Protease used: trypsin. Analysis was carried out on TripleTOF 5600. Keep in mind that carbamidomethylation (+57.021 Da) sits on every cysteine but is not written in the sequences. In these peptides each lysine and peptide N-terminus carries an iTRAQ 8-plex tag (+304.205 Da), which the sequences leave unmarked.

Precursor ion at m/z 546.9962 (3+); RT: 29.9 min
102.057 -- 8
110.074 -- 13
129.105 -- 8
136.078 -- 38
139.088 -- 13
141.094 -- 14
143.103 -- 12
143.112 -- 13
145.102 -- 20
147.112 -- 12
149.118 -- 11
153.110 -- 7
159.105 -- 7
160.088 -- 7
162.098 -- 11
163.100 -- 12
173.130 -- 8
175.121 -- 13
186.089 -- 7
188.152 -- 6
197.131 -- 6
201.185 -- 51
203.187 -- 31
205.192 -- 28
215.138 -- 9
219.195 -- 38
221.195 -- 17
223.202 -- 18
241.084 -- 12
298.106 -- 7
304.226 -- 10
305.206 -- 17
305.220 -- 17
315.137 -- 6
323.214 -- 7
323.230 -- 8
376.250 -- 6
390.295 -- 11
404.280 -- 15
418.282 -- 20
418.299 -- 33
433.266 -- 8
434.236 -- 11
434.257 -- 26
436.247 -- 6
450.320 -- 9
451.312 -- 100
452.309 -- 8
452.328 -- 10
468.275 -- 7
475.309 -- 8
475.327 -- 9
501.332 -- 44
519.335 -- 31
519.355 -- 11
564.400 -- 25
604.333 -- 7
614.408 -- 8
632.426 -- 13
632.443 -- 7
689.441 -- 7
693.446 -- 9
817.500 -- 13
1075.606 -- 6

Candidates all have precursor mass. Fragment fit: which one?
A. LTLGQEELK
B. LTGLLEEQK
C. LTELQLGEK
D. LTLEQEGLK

A

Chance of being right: 0.99
Assignments: a1 = 390.295, b1 = 418.299, y1 = 451.312, b2-H2O = 501.332, b2 = 519.335, y2 = 564.400, b3-H2O = 614.408, b3 = 632.426, b4 = 689.441, y3 = 693.446, b5 = 817.500, b7 = 1075.606